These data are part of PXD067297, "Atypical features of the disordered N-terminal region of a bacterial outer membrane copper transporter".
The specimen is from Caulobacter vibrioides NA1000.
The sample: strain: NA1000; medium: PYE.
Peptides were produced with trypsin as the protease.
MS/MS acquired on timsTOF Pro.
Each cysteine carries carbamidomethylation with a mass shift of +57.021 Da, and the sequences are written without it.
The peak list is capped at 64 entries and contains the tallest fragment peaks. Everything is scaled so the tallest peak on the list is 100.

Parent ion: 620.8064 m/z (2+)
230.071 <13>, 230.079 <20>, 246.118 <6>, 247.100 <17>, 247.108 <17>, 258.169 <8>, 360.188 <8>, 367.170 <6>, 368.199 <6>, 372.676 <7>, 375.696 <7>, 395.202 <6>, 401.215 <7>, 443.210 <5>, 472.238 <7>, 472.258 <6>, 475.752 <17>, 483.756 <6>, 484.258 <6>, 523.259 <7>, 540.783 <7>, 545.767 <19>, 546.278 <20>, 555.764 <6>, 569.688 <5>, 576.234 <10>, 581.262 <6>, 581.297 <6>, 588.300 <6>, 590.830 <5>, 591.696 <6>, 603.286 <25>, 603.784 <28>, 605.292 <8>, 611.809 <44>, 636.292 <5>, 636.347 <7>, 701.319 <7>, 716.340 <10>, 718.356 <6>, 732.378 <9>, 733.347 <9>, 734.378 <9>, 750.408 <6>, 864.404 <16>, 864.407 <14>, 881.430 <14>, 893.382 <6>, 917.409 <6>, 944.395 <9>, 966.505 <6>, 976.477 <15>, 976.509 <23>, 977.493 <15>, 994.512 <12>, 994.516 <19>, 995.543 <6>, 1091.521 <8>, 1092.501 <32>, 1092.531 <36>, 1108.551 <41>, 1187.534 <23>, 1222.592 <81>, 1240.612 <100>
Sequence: QKEHLNMLNN (99%)
Mods: none
Mass error: -3.8 ppm
Share of listed intensity explained: 45%
Bonds covered: 6 of 9
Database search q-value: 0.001
Protein match: Sec translocon accessory complex subunit YajC (CCNA_02071, A0A0H3CB17)
Species: Caulobacter vibrioides
Observed mass: 1239.598 Da
Termini: one end was not made by the enzyme
Residues the ladder does not order: Q1-H4
Fragment ions: prec = 1240.612, prec-H2O 2+ = 611.809, b9 = 1108.551, b8-H2O = 976.509, b9-NH3 2+ = 546.278, y2-NH3 = 230.079, b9-H2O 2+ = 545.767, y2 = 247.100, b7-NH3 = 864.404, b8-NH3 = 977.493, b7 = 881.430, b8 = 994.512, b6-H2O = 732.378, b9-NH3 = 1091.521, y3 = 360.188, b5 = 636.347, y6-NH3 = 701.319, b6 2+ = 375.696, b4 = 523.259, int(LNML) = 472.258, int(KEH) = 395.202, y6 = 718.356, b3-H2O = 368.199